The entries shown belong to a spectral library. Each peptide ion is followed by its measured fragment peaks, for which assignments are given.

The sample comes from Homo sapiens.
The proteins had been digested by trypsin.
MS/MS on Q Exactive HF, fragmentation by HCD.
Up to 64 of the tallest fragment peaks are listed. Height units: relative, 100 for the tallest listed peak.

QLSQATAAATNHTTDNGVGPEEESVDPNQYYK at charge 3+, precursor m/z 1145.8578
136.062	5	?
136.076	5	Imm-Y
147.113	7	y1
152.057	13	?
196.145	7	?
197.128	24	?
198.087	5	internal-SQ-H2O
214.155	47	a2
216.098	10	internal-SQ
224.139	7	b2-H2O
225.124	5	b2-NH3
228.205	11	?
229.130	5	?
242.150	19	b2
310.176	7	y2
311.172	11	b3-H2O
312.156	6	b3-NH3
329.182	13	b3
340.162	6	internal-HTT
422.202	5	?
439.229	7	b4-H2O
440.214	7	b4-NH3
473.240	14	y3
503.224	8	internal-PNQY
510.267	6	b5-H2O
511.254	11	b5-NH3
594.288	8	?
601.296	10	y4
611.314	5	b6-H2O
612.298	5	b6-NH3
665.321	8	?
795.365	6	y6-NH3
799.351	6	y13(2+)
812.392	100	y6
832.887	6	b17-H2O(2+)
843.335	6	?
882.911	5	b18-NH3(2+)
892.830	5	?
927.418	29	y7
1113.523	17	y9
1114.542	8	?
1115.530	6	?
1140.526	5	?
1242.571	9	y10
1333.069	5	y24(2+)
1360.594	5	?
1369.115	7	?
1371.609	9	y11
1404.633	7	?
1446.646	7	?
1454.661	6	y27(2+)
1455.642	6	?
1481.655	6	y28-NH3(2+)
1490.665	6	?
1546.678	5	?
1554.712	6	b30-H2O(2+)
1580.695	5	y13-NH3
1597.703	22	y13
1598.232	7	?
1654.718	22	y14
1764.821	8	b18-NH3
1821.854	8	b19-NH3
1924.823	6	y17
2699.994	5	?
How sure: high, 99%

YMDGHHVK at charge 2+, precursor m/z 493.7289
120.081	5	?
129.102	22	y1-H2O
130.086	15	y1-NH3
133.043	3	?
136.076	100	Imm-Y
143.070	3	?
147.113	22	y1
158.092	4	?
173.128	7	?
174.091	3	?
175.119	15	?
181.061	3	?
201.123	6	?
209.140	4	?
218.059	3	?
219.113	62	?
223.074	7	?
225.090	6	?
226.082	8	?
228.204	3	?
230.150	12	?
235.074	50	?
237.135	9	?
239.105	7	?
246.181	6	y2
248.160	7	?
267.116	41	a2
275.125	3	?
276.138	4	?
288.203	5	?
294.148	35	?
295.111	4	b2
310.114	7	internal-DGH
318.995	3	?
346.678	4	y6(2+)
348.159	7	?
359.062	3	?
383.239	15	y3
395.048	4	?
412.197	7	y7(2+)
413.076	5	?
419.179	5	?
430.266	49	?
431.215	3	internal-GHHV
447.173	19	internal-DGHH
475.223	4	?
476.255	4	?
484.724	3	p-H2O(2+)
518.245	3	?
520.298	3	y4
546.242	13	?
550.218	4	?
553.320	3	?
576.224	3	?
577.319	11	y5
578.213	7	?
640.352	5	?
649.289	4	?
677.281	8	?
692.347	34	y6
713.283	4	a6
741.275	6	b6
805.379	4	y7-H2O
823.386	19	y7
How sure: high, 99%

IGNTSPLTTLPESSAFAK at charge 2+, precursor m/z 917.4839
120.081	12	Imm-F
129.066	5	?
129.102	13	y1-H2O
130.086	12	y1-NH3
136.075	19	?
147.113	19	y1
171.113	10	b2
173.128	6	?
175.119	16	?
181.061	15	?
183.149	11	?
185.092	7	?
195.112	8	?
198.087	6	?
201.124	10	y2-NH3
211.144	11	?
216.097	9	?
228.205	18	?
235.075	7	?
240.096	6	?
255.109	5	internal-GNT-H2O
263.069	7	?
273.119	9	internal-GNT
281.062	8	?
285.155	7	b3
312.192	8	internal-PLT
314.134	5	internal-PES
324.131	8	?
342.141	10	?
346.180	5	?
390.236	6	?
394.143	6	?
413.239	5	internal-PLTT
420.188	6	?
438.199	10	?
447.254	31	?
455.224	14	b5-H2O
473.234	5	b5
523.284	5	y5
610.316	6	y6
619.273	7	internal-PESSAF
633.337	14	?
658.194	5	?
690.355	36	?
697.262	8	?
743.126	7	?
770.258	10	?
777.386	100	?
788.271	13	?
793.378	6	?
798.247	21	?
816.264	19	?
836.411	69	y8
849.388	5	?
890.471	51	?
911.338	13	?
929.349	6	?
949.501	12	y9
1003.554	30	?
1050.549	21	y10
1151.593	24	y11
1264.670	7	y12
1361.729	63	y13
1448.761	9	y14
How sure: high, 99%

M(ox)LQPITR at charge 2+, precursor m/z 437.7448
120.081	12	?
129.102	32	?
130.086	14	?
131.118	9	?
136.076	12	?
141.102	9	?
147.113	28	?
157.134	6	?
158.092	11	y1-NH3
159.113	100	?
169.134	21	?
173.129	15	?
175.119	42	y1
185.165	9	?
187.108	24	?
197.129	16	b2-CH4SO
201.124	16	?
215.140	9	?
225.043	8	?
225.123	7	?
229.118	12	?
233.132	49	a2
239.105	6	?
242.150	12	?
252.134	7	?
258.145	15	?
261.127	11	b2
262.151	15	?
270.031	10	?
272.172	7	?
275.172	13	?
276.168	6	y2
299.170	8	y5-NH3(2+)
303.178	12	?
313.187	14	?
322.188	6	?
325.188	13	b3-CH4SO
325.664	11	?
344.660	9	?
348.203	6	?
374.239	9	?
385.217	6	?
389.186	12	b3
397.232	8	?
405.744	6	p-CH4SO(2+)
416.262	31	?
420.187	22	?
445.278	17	?
469.276	6	y4-NH3
486.304	93	y4
508.293	14	?
522.291	13	?
531.288	31	?
556.308	13	?
565.240	7	?
573.335	12	?
596.351	6	y5-H2O
597.336	12	y5-NH3
614.365	31	y5
632.339	7	?
660.349	8	?
686.423	21	?
727.446	7	y6
737.432	19	?
How sure: high, 99%

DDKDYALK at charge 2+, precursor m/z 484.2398
120.081	18	?
129.102	100	y1-H2O
130.086	42	y1-NH3
136.062	11	?
136.076	19	Imm-Y
145.097	12	?
147.113	59	y1
155.118	7	?
156.077	6	?
158.093	4	?
166.086	33	?
173.128	7	?
175.119	24	?
183.113	10	?
185.056	7	?
185.092	6	?
195.076	4	?
213.087	9	?
226.119	8	?
231.098	7	?
240.135	7	?
241.082	11	?
247.111	6	?
249.089	5	?
258.145	14	?
259.093	6	?
260.197	8	y2
276.155	13	?
277.085	7	?
288.204	9	?
304.162	4	?
350.134	6	internal-DYA
360.700	4	y6-NH3(2+)
369.213	5	y6(2+)
387.186	6	?
406.129	5	?
419.231	5	?
426.727	10	y7(2+)
443.081	12	?
444.084	22	?
453.211	6	?
463.225	10	?
463.559	5	?
474.183	6	b4
494.298	5	y4
520.220	12	?
529.752	4	?
594.276	6	?
603.284	6	?
609.324	14	y5
644.800	7	?
648.319	11	?
672.321	6	?
676.799	6	?
708.282	7	b6
732.353	7	?
737.421	5	y6
767.346	7	?
795.385	4	?
801.362	4	?
818.427	12	?
869.413	4	?
947.465	7	?
956.447	4	?
How sure: high, 99%